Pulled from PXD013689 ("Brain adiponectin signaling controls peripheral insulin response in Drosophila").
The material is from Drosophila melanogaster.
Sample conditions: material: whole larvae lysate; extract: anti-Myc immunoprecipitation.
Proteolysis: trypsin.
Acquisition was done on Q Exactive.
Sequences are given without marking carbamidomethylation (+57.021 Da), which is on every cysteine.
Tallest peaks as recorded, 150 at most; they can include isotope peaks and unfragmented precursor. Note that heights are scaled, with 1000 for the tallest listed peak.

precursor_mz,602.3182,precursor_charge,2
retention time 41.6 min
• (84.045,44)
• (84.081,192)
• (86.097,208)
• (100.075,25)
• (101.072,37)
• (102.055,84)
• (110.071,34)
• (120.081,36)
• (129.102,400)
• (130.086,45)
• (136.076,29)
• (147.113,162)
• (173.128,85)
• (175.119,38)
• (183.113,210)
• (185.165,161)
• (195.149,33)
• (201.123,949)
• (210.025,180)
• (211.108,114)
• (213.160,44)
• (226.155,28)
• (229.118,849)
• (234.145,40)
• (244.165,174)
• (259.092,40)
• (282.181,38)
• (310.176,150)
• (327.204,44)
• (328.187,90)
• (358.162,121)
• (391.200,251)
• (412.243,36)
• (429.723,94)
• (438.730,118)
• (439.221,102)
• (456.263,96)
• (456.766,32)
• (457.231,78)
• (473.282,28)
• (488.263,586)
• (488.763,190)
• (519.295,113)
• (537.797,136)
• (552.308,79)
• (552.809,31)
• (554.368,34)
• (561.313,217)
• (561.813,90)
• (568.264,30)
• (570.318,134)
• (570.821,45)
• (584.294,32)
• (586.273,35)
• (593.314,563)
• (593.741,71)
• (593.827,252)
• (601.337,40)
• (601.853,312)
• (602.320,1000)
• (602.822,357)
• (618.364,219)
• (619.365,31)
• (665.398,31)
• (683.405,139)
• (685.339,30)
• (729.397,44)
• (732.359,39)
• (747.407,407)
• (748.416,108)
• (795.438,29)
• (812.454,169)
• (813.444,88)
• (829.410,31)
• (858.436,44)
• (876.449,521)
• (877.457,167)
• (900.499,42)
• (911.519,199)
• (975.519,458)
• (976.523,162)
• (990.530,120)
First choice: EVVEEVKM[Oxidation]PK [0.99]
Modified residues: oxidation on M8 | Molecular formula: C52H90N12O18S | Calculated monoisotopic mass: 1202.6217 Da | Error: +0.1 ppm | Bond coverage: 9 of 9 | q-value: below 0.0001 | Neutral mass: 1202.622 Da
Peak identities:
ion	m/z
Imm-E-H2O	84.045
Imm-K-NH3	84.081
a1	102.055
y1-H2O	129.102
y1-NH3	130.086
y1	147.113
a2	201.123
b2-H2O	211.108
y2-H2O	226.155
b2	229.118
y2	244.165
internal EE	259.092
b3-H2O	310.176
y3-CH4SO	327.204
b3	328.187
internal VEE	358.162
y3	391.200
y7-H2O²⁺	429.723
y7²⁺	438.730
b4-H2O	439.221
y8-CH4SO²⁺	456.263
y8-CH4SO²⁺ 13C	456.766
b4	457.231
y8²⁺	488.263
y8²⁺ 13C	488.763
y4	519.295
y9²⁺	537.797
y5-CH4SO	554.368
b5-H2O	568.264
precursor-CH4SO²⁺	570.318
precursor-CH4SO²⁺ 13C	570.821
b5	586.273
precursor-H2O²⁺	593.314
precursor²⁺	602.320
precursor²⁺ 13C	602.822
y5	618.364
y5 13C	619.365
y6-CH4SO	683.405
b6	685.339
y6-H2O	729.397
y6	747.407
y6 13C	748.416
y7-CH4SO	812.454
y7-H2O	858.436
y7	876.449
y7 13C	877.457
y8-CH4SO	911.519
y8	975.519
y8 13C	976.523